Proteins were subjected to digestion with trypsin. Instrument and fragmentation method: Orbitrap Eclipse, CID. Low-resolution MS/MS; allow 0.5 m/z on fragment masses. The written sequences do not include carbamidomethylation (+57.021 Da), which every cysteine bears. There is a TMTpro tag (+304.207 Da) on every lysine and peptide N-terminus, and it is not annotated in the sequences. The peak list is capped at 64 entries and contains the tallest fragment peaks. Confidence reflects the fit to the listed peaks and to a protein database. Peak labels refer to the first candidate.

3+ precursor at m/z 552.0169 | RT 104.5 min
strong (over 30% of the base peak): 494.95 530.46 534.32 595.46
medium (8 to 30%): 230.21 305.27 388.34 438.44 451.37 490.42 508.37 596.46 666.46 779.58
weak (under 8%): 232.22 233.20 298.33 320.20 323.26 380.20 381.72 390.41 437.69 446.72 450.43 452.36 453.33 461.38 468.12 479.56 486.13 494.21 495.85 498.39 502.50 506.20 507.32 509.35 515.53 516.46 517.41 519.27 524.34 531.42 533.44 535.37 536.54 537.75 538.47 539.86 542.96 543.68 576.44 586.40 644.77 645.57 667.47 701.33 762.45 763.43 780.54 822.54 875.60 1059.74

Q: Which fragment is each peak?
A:
y4	498.39
y5	595.46
y5^2	298.33
y6	666.46
y7	779.58
y7^2	390.41
y9^2	539.86
b4	762.45
b5	875.60
b6^2	494.95
b7	1059.74
b7^2	530.46
b5^2 or y8-NH3^2	438.44
y6 13C	667.47
b4 13C	763.43
y7 13C	780.54

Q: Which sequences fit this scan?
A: SALWLLAPPLLR
Conf.: 0.99

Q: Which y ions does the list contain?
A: y4, y5, y6, y7 and y9.

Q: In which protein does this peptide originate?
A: Isoform 2 of Disks large homolog 4 (DLG4, P78352-2), residues 10 to 21.